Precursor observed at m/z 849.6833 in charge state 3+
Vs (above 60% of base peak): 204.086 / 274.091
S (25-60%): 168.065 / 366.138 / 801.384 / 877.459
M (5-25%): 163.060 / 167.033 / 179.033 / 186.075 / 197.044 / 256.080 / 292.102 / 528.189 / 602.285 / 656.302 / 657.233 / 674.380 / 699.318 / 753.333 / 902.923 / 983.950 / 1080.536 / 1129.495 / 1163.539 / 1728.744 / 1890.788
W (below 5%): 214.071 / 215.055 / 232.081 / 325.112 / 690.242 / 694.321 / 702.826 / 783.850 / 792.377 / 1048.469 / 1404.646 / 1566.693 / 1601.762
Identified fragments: nothing assigned
Peptide call: not identified

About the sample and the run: Proteolysis: trypsin. Precursor fragmentation: HCD.